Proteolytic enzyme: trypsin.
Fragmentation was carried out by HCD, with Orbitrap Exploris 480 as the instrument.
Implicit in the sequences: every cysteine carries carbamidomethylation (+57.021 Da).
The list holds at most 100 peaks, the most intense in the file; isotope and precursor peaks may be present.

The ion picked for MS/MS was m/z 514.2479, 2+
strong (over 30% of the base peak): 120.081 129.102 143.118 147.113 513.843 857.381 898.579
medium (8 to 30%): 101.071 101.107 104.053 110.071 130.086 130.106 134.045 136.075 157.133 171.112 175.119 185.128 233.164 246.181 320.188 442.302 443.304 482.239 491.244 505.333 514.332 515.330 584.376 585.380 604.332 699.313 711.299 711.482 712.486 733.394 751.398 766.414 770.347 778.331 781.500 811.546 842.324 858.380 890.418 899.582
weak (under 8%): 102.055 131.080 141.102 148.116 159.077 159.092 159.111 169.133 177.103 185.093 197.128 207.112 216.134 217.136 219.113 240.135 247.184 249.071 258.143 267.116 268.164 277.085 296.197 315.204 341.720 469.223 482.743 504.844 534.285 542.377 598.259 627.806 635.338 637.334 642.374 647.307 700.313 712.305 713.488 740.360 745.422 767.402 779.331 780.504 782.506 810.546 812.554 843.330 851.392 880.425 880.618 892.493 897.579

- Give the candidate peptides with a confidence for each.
  GISATEMYR - confident, 99%

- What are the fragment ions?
  102.055 immonium E, 104.053 immonium M, 136.075 immonium Y, 143.118 a2+, 171.112 b2+, 175.119 y1+, 240.135 b3-H2O+, 258.143 b3+, 469.223 y3+, 598.259 y4+, 699.313 y5+, 700.313 y5+ isotope, 770.347 y6+, 857.381 y7+, 858.380 y7+ isotope
Looks chimeric with: KSVGIVPVVK (2+, m/z 513.34): 147.113 y1+, 216.134 b2+, 246.181 y2+, 315.204 b3+, 442.302 y4+, 584.376 b6+, 810.546 y8+, 897.579 y9+